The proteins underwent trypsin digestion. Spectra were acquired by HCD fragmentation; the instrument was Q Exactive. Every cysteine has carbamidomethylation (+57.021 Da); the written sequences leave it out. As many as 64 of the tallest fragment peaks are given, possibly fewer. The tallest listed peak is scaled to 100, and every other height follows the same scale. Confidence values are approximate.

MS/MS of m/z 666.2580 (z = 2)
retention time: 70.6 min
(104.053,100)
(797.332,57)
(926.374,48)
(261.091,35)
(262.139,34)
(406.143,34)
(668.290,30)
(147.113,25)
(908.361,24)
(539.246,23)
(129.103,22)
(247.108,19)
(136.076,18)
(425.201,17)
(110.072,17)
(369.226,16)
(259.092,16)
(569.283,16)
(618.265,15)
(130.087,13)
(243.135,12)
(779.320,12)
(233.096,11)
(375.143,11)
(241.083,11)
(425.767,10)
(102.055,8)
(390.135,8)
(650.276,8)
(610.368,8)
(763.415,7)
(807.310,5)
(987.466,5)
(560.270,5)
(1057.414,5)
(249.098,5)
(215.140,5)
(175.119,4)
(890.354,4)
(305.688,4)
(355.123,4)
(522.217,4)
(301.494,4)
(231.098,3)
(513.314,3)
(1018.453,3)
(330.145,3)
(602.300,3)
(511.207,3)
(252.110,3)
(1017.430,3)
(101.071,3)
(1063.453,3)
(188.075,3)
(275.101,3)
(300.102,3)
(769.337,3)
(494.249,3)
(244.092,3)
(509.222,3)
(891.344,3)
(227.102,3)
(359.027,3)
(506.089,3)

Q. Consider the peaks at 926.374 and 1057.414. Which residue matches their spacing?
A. With a residue mass of 131.040, methionine (M) matches the gap of 131.040.

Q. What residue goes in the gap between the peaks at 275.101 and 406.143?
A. Between the peaks lies a gap of 131.042, matching methionine (M), for which the residue mass is 131.040.

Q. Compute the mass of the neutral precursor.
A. Subtract 1.00728 from the m/z and multiply the result by 2: 1330.501 Da.

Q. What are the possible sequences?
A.
- (pyro)-QYMEEENYDK, 0.99

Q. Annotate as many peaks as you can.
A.
| m/z | ion |
|---|---|
| 147.113 | y1 |
| 262.139 | y2 |
| 425.201 | y3 |
| 539.246 | y4 |
| 668.290 | y5 |
| 797.332 | y6 |
| 926.374 | y7 |
| 1057.414 | y8 |
| 275.101 | b2 |
| 406.143 | b3 |
| 129.103 | y1-18 |
| 130.087 | y1-17 |
| 522.217 | y4-17 |
| 650.276 | y5-18 |
| 779.320 | y6-18 |
| 908.361 | y7-18 |
| 247.108 | a2 |
| 231.098 | EE-28 internal |
| 233.096 | ME-28 internal |
| 241.083 | EE-18 internal |
| 244.092 | EN internal |
| 259.092 | EE internal |
| 261.091 | ME internal |
| 390.135 | MEE internal |
| 101.071 | immonium Q |
| 102.055 | immonium E |
| 104.053 | immonium M |
| 136.076 | immonium Y |

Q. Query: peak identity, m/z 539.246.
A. The peak at m/z 539.246 belongs to y4, i.e. the last 4 residues (NYDK), charge 1+.

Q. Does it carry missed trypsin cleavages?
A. Missed sites: 0.

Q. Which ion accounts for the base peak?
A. The ion immonium M accounts for m/z 104.053: the immonium ion of methionine.